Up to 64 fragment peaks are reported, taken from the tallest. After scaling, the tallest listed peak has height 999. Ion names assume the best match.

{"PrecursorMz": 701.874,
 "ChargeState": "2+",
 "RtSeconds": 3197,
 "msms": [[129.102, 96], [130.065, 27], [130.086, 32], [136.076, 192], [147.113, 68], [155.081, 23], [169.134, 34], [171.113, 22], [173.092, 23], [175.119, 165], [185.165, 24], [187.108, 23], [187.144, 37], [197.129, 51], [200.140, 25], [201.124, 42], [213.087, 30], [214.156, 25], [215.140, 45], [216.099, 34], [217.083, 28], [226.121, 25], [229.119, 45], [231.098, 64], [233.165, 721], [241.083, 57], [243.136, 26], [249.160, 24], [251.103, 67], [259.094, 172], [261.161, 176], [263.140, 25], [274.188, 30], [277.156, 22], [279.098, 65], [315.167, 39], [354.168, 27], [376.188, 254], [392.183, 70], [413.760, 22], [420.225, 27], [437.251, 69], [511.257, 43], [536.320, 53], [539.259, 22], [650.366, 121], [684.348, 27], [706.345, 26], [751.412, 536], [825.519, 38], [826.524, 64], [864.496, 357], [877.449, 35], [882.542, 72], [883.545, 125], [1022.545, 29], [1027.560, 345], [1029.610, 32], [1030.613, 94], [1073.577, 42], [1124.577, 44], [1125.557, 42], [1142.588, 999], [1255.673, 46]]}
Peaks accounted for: 136.076 imm. Y, 175.119 y1, 187.144 internal-LT-CO, 197.129 internal-LT-H2O, 201.124 internal-ID-CO, 215.140 internal-LT, 216.099 internal-TN, 229.119 internal-ID, 233.165 a2, 249.160 internal-YL-CO, 251.103 internal-DY-CO, 261.161 b2, 263.140 internal-VY, 274.188 y2, 277.156 internal-YL, 279.098 internal-DY, 315.167 internal-TNV, 376.188 b3, 392.183 internal-IDY, 420.225 y3-NH3, 437.251 y3, 536.320 y4, 650.366 y5, 751.412 y6, 864.496 y7, 1027.560 y8, 1124.577 y9-H2O, 1125.557 y9-NH3, 1142.588 y9, 1255.673 y10
Rank 1: FIDYLTNVYVR (0.99)
Modified residues: none; Intensity explained: 76%; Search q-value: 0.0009; Order taken from the database: none

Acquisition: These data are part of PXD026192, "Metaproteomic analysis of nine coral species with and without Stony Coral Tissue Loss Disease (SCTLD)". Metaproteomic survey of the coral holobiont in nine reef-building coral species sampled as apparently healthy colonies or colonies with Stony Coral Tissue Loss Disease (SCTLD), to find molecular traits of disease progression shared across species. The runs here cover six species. Conditions of this sample: organism: Pseudodiploria strigosa; material: coral nubbin (tissue with skeleton). The digest was prepared with trypsin. Run on Orbitrap Fusion Lumos.